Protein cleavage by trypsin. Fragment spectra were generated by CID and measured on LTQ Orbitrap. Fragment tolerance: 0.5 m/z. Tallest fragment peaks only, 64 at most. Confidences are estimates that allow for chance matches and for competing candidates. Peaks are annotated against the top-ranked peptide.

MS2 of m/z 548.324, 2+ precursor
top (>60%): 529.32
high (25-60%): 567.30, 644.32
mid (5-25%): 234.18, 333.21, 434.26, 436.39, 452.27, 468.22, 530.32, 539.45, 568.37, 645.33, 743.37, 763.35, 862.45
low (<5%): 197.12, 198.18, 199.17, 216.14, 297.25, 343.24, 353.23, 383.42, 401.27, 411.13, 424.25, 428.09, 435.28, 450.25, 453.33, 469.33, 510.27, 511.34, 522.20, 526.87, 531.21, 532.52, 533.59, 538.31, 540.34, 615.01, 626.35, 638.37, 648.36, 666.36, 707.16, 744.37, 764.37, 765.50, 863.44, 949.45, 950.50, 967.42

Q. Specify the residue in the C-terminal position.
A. K = lysine.

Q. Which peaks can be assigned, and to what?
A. {"y2-H2O+": 216.14, "y2+": 234.18, "y3+": 333.21, "b3+": 353.23, "a4+": 424.25, "b4-H2O+": 434.26, "y8++": 436.39, "b4+": 452.27, "b4+ iso1": 453.33, "y5-H2O+": 511.34, "y5+": 529.32, "y5+ iso1": 530.32, "precursor-H2O++": 539.45, "b5+": 567.30, "b5+ iso1": 568.37, "y6+": 644.32, "y6+ iso1": 645.33, "y7+": 743.37, "y7+ iso1": 744.37, "b7+": 763.35, "b7+ iso1": 764.37, "b8+": 862.45, "b8+ iso1": 863.44, "b9+": 949.45, "b9+ iso1": 950.50}

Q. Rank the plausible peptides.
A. [Gln->pyro-Glu]-QLKVDPVVSK
Confidence: 99%

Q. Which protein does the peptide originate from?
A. GH18 domain-containing protein (KIW84_014095, A0A9D5BMA1, Pisum sativum), residues 158 to 167 (not unique: other genes encoding it, 1).